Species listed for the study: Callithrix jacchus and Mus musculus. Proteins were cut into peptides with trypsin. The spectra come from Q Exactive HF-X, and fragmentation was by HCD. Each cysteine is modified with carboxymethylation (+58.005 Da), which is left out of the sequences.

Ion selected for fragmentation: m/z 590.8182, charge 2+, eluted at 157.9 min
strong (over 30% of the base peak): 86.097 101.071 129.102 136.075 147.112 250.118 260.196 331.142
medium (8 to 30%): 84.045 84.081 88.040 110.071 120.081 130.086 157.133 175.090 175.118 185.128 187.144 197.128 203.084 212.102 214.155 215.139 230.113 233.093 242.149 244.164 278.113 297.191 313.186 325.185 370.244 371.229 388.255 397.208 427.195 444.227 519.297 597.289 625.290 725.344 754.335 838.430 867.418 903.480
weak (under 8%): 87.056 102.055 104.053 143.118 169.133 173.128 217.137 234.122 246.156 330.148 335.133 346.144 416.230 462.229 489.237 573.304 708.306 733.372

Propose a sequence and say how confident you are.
{"AGTILQEASYK": "90%"}

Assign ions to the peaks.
[(84.045, "imm(E-H2O)"), (84.081, "imm(K-NH3)"), (86.097, "imm(L/I)"), (101.071, "a2"), (102.055, "imm(E)"), (129.102, "y1-H2O"), (130.086, "y1-NH3"), (136.075, "imm(Y)"), (147.112, "y1"), (212.102, "b3-H2O"), (230.113, "b3"), (325.185, "b4-H2O"), (397.208, "y3"), (597.289, "y5"), (725.344, "y6"), (838.430, "y7")]

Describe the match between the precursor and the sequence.
Computed m/z 590.8141, giving +7.0 ppm error.

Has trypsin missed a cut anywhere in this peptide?
None.

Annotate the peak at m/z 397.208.
m/z 397.208 is labelled y3, which refers to the last 3 residues (SYK), charge 1+.

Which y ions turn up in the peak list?
y1, y3, y5, y6 and y7.